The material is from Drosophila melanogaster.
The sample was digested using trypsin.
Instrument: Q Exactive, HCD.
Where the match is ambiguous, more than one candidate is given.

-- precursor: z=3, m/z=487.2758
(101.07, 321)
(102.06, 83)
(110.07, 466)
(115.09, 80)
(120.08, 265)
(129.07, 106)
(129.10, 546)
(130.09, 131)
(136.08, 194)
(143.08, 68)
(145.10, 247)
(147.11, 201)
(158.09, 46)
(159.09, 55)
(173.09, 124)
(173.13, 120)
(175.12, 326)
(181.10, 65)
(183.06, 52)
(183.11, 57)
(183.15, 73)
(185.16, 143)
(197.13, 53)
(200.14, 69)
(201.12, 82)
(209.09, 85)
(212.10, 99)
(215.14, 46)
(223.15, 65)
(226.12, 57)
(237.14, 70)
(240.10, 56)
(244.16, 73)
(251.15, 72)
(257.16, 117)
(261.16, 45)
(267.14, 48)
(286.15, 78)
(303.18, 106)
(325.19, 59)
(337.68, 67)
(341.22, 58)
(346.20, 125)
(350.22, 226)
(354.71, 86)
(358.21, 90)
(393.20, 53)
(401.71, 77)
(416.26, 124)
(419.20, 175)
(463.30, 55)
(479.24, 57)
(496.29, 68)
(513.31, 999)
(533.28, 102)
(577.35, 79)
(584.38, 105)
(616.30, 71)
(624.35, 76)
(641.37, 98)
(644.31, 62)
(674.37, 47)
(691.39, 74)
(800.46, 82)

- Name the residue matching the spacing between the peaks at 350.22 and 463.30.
  For a gap of 113.08, the match is leucine or isoleucine (L/I), with residue mass 113.08.

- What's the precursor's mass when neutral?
  Neutral mass = 3 × (m/z − 1.00728) = 1458.806 Da.

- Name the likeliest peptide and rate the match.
  IVHINNQQPLQR
Reliability: very strong

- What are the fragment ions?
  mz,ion
101.07,immonium Q
110.07,immonium H
158.09,y1-NH3
175.12,y1
185.16,a2
223.15,internal HI-CO
226.12,internal QP
237.14,internal VH
251.15,internal HI
257.16,y4 2+
286.15,y2-NH3
303.18,y2
337.68,b6-NH3 2+
346.20,b6 2+
350.22,b3
401.71,b7-NH3 2+
416.26,y3
463.30,b4
479.24,internal HINN
496.29,y4-NH3
513.31,y4
577.35,b5
641.37,y5
691.39,b6

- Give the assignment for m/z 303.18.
  The peak at m/z 303.18 belongs to y2, i.e. the last 2 residues (QR), charge 1+.

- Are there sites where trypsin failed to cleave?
  It has none.

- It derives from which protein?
  ATP-dependent RNA helicase p62 (Rm62, P19109), residues 340 to 351; it is shared, with other genes numbering 1.

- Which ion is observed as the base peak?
  It is y4 at m/z 513.31: the last 4 residues (PLQR), charge 1+.